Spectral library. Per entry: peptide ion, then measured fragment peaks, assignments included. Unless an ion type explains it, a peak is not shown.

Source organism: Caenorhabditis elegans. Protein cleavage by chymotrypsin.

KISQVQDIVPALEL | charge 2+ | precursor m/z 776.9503
132.102  6 (y(1)); 141.102  16 (internal-PA-CO); 169.097  70 (internal-PA); 185.129  5 (internal-AL); 197.129  21 (internal-VP);
216.098  8 (internal-SQ); 228.135  4 (internal-QV); 243.134  97 (y(2)-H2O); 244.093  5 (internal-QD); 261.145  10 (y(2));
268.166  5 (internal-VPA); 282.182  60 (internal-PAL); 314.171  6 (internal-ALE); 343.162  8 (internal-VQD); 357.177  8 (internal-QDI);
374.229  9 (y(3)); 381.250  3 (internal-IVPA); 411.225  61 (internal-PALE); 428.251  6 (internal-ISQV); 440.251  4 (b(4)-NH3);
443.226  5 (internal-SQVQ); 524.309  6 (y(5)-H2O); 528.352  8 (a(5)); 542.319  58 (y(5)); 556.347  16 (b(5));
641.387  4 (y(6)); 684.405  11 (b(6)); 781.422  4 (b(7)-H2O); 799.432  52 (b(7)); 884.520  21 (a(8));
894.504  8 (b(8)-H2O); 912.515  59 (b(8)); 983.589  16 (a(9)); 993.572  8 (b(9)-H2O); 1011.582  100 (b(9));
1108.637  6 (b(10)); 1179.673  25 (b(11)); 1292.757  5 (b(12))
ID confidence: 0.99